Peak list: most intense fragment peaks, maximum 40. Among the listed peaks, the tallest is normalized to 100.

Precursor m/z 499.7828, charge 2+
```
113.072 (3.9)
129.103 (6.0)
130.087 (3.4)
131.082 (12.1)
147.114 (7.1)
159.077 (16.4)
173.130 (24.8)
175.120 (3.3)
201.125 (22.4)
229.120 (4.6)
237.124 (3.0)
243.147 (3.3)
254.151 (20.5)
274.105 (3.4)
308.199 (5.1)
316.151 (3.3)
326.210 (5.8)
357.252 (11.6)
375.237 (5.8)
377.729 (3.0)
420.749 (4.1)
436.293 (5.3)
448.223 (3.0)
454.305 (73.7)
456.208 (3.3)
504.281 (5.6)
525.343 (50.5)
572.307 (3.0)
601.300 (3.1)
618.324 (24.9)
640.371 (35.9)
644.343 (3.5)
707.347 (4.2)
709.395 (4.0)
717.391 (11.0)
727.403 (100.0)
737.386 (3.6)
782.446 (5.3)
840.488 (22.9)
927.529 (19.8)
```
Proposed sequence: ASLSDAPPLK - 99%
Mass error: +6.6 ppm; Matched intensity: 82%; Protein match: Centrosomal protein 43 (CEP43, O95684); Protein's organism: Homo sapiens; Order not shown by the fragments: P8-L9
Peak annotations: y1-H2O at 129.10, y1-NH3 at 130.09, a2 at 131.08, y1 at 147.11, b2 at 159.08, SL-CO internal at 173.13, SL internal at 201.13, b3-H2O at 254.15, SDA internal at 274.11, PPL internal at 308.20, LSD internal at 316.15, y3 at 357.25, y8++ at 420.75, y4-H2O at 436.29, y4 at 454.31, b5-H2O at 456.21, y5 at 525.34, y6 at 640.37, y7-H2O at 709.40, y7 at 727.40, y8 at 840.49, y9 at 927.53

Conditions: Source species: Homo sapiens. Peptide fragmentation: HCD.